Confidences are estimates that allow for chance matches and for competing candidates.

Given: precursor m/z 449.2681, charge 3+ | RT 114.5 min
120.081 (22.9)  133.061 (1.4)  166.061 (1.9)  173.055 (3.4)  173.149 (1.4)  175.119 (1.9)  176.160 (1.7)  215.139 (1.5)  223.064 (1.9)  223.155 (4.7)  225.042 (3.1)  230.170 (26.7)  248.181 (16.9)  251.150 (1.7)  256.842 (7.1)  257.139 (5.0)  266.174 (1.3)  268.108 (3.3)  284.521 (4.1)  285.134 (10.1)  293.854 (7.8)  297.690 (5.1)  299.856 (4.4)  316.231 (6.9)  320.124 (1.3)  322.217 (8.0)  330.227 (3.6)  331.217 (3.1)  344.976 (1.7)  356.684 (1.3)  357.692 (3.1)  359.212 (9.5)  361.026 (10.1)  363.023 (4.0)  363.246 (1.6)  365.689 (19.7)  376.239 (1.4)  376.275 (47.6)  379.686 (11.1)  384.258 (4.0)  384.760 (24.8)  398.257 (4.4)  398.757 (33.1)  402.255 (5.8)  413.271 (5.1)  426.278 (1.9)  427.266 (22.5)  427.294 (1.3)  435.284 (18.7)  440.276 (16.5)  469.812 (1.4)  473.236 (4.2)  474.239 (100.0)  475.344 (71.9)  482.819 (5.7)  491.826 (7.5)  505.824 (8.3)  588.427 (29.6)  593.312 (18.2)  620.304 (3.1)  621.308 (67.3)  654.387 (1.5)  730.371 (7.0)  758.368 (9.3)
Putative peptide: [TMT6plex]-EDFHIVK[TMT6plex] (very high)
PTMs: a TMT 6/10/11-plex tag on the N-terminus and a TMT 6/10/11-plex tag on K7
Elemental formula: C57[13C]8H102N12[15N]2O16
Theoretical neutral mass: 1344.7807 Da
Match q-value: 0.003
Protein match: ATPase GET3 (GET3, O43681)
Peptide ends: one end was not made by the enzyme
Order not shown by the fragments: none
Fragment assignments: 474.24 (b2); 475.34 (y2); 621.31 (b3); 376.28 (y1); 588.43 (y3); 230.17 (intact tag); 120.08 (immonium F); 593.31 (a3); 379.69 (b4++); 285.13 (int. FH); 359.21 (b1); 758.37 (b4); 730.37 (a4); 257.14 (int. FH-CO); 223.16 (int. HI-CO); 331.22 (a1); 251.15 (int. HI); 363.25 (y4++)

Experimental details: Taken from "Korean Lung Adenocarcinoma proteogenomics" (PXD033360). Taxonomy: Homo sapiens. Experimental condition: material: lung tissue; clinical group: never-smoker lung adenocarcinoma without EGFR or ALK alteration; extract: tryptic peptides, high-pH reversed-phase fraction, global proteome; fraction: 10. The protease used was trypsin. The fragmentation method was HCD, and the measurements were made on Q Exactive.